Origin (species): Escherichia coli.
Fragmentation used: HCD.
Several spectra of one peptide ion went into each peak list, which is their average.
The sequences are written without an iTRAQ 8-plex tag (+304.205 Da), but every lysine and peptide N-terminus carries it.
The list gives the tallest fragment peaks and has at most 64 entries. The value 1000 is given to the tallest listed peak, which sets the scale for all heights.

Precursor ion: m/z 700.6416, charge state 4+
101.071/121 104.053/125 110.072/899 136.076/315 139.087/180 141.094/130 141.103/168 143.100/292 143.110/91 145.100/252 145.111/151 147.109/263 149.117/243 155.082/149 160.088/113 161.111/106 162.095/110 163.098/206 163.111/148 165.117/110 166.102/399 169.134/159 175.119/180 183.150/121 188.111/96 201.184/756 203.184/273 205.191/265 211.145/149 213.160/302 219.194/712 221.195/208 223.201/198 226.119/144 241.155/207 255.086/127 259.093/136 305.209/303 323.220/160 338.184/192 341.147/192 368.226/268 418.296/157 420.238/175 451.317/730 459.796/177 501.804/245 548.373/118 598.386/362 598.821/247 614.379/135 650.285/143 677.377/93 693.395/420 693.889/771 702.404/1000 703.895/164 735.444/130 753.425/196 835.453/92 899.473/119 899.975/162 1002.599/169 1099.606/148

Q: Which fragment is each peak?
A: 110.072 [H immonium], 136.076 [Y immonium], 305.209 [tag ion], 368.226 [y3++], 420.238 [b1], 451.317 [y1], 501.804 [y6++], 598.386 [y2], 598.821 [b5++], 650.285 [b3], 703.895 [b7++], 735.444 [y3], 753.425 [b8++], 899.473 [b10++], 899.975 [b10++ isotope], 1002.599 [y6]

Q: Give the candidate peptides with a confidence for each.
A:
1. DDDNKPLVYEPGLHFK, 0.99